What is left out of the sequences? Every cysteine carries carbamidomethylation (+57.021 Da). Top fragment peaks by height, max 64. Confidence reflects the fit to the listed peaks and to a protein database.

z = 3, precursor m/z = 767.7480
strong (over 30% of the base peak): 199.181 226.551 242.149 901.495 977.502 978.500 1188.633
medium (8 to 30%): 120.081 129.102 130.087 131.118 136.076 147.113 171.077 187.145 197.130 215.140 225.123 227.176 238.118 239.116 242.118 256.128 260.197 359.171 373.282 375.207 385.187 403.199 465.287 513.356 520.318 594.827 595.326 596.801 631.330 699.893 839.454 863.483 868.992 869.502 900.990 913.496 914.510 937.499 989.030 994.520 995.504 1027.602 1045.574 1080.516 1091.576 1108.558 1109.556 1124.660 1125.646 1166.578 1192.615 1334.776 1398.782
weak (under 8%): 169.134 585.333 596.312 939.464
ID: IQTSAPGTFPIPIGAALKEM[Oxidation]SR
Probability: 90%
Elemental formula: C102H169N27O31S; Intensity explained: 37%; Backbone bonds with an ion: 6 of 21; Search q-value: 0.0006; Protein match: Mitochondrial carrier protein (FOMPIDRAFT_1023356, S8E8D5); Location: 150-171; Order not fixed by the main ion series: I1-Q2, T3-A5, P6-F9, P10-I11, G14-R22
Annotation: 120.081 is imm. F, 225.123 is b2-NH3, 238.118 is internal SAP-H2O, 242.149 is b2, 256.128 is internal SAP, 403.199 is internal PGTF, 594.827 is y11 2+, 595.326 is y11 2+ iso1, 699.893 is y13 2+, 868.992 is y17-CH4SO 2+, 900.990 is y17 2+, 901.495 is y17 2+ iso1, 914.510 is y9-CH4SO, 978.500 is y9, 1091.576 is y10, 1188.633 is y11, 1192.615 is b12-H2O, 1334.776 is y13-CH4SO, 1398.782 is y13
Further peaks fit a co-eluting peptide: IITHPNFNGNTLDNDIM[Oxidation]LIK [z=3] - 147.113 is y1, 227.176 is b2, 260.197 is y2, 373.282 is y3, 520.318 is y4, 977.502 is y8, 1108.558 is b10

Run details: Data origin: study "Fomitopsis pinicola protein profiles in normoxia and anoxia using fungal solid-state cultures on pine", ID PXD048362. The biological material was derived from Fomitopsis pinicola. Protein cleavage by trypsin. These spectra were measured on Orbitrap Exploris 480.